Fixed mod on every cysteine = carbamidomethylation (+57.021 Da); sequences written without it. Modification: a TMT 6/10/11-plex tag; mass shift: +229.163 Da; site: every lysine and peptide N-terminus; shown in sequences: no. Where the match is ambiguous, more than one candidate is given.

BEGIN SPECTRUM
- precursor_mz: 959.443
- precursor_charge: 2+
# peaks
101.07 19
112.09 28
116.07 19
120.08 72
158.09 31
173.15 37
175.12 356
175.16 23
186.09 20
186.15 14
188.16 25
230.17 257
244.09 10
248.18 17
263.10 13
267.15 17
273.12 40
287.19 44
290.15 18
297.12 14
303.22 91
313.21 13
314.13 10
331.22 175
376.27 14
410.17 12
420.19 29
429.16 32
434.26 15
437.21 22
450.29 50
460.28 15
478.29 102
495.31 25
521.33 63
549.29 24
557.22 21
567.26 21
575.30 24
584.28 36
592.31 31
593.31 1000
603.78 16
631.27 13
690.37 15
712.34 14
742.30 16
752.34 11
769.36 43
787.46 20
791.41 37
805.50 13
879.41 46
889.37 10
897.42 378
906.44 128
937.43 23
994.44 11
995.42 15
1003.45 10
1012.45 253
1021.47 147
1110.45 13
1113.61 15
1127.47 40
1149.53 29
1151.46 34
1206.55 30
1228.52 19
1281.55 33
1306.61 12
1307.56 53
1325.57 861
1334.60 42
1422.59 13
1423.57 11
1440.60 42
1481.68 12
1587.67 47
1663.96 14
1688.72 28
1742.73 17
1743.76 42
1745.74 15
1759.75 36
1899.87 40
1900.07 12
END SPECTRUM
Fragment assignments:
175.12 y1 +R
290.15 y2 +D
437.21 y3 +F
584.28 y4 +F
712.34 y5 +Q
769.36 y6 +G
897.42 y7 +Q
1012.45 y8 +D
1127.47 y9 +D
1228.52 y10 +T
1325.57 y11 +P
1440.60 y12 +D
1587.67 y13 +F
331.22 b1 +T
478.29 b2 +F
593.31 b3 +D
690.37 b4 +P
791.41 b5 +T
906.44 b6 +D
1021.47 b7 +D
1149.53 b8 +Q
1206.55 b9 +G
1334.60 b10 +Q
1481.68 b11 +F
1743.76 b13 +FD
158.09 y1-NH3
273.12 y2-NH3
420.19 y3-NH3
567.26 y4-NH3
752.34 y6-NH3
879.41 y7-H2O
994.44 y8-H2O
995.42 y8-NH3
1110.45 y9-NH3
1307.56 y11-H2O
1422.59 y12-H2O
1423.57 y12-NH3
460.28 b2-H2O
575.30 b3-H2O
1003.45 b7-H2O
303.22 a1
450.29 a2
1306.61 a10
186.09 internal QG
244.09 internal DQ
263.10 internal FD
314.13 internal DPT
410.17 internal FFD
429.16 internal DPTD
557.22 internal PTDDQ
101.07 Imm-Q
112.09 Imm-R-NH3
120.08 Imm-F
230.17 cleaved tag
Candidate: TFDPTDDQGQFFDR - near certain
Modified residues: only the fixed ones; Chemical formula: C82[13C]4H121N20[15N]O29; Matched intensity: 87%; Source protein: Peptide methionine sulfoxide reductase MsrA 2 (msrA2, P65445); Location: 78-91; Precursor neutral mass: 1916.871 Da

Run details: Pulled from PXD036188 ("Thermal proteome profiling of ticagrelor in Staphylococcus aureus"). Organism(s): Staphylococcus aureus. The sample: tmt mix: ticagrelor doses and temperatures (2D thermal proteome profiling). Proteins were cut into peptides with trypsin. Instrument used: Q Exactive.